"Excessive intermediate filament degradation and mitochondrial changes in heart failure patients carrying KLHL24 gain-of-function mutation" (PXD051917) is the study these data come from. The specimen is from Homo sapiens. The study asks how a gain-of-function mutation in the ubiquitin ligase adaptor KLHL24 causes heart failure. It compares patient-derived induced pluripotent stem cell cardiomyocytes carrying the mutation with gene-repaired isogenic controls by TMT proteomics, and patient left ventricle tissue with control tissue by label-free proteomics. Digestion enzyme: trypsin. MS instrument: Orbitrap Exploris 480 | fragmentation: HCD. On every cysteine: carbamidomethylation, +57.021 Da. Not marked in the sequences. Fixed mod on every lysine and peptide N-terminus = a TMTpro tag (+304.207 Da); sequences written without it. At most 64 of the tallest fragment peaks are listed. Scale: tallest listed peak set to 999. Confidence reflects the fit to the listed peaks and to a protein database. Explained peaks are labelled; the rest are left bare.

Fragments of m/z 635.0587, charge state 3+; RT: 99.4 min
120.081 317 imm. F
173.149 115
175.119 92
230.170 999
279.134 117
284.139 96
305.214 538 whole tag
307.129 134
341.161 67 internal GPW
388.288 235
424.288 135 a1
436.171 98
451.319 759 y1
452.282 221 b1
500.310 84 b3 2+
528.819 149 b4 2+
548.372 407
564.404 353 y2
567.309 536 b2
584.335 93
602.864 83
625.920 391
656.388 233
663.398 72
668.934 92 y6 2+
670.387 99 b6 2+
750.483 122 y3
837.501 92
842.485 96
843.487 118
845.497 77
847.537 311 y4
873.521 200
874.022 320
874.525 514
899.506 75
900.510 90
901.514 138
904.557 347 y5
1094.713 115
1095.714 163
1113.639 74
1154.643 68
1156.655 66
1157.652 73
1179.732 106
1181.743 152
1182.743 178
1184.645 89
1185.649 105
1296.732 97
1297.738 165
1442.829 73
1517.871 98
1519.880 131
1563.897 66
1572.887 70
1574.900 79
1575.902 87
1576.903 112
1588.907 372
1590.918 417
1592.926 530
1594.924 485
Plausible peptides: {"FDKGPWLK": 0.99}
Molecular formula: C73[13C]21H146N14[15N]6O20; Calculated monoisotopic mass: 1902.1549 Da; Precursor error: -0.3 ppm; Intensity explained: 32%; Backbone bonds with an ion: 7 of 7; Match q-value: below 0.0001; Protein: NADH dehydrogenase [ubiquinone] 1 alpha subcomplex subunit 10, mitochondrial (NDUFA10, O95299); Protein's organism: Homo sapiens; Order taken from the database: none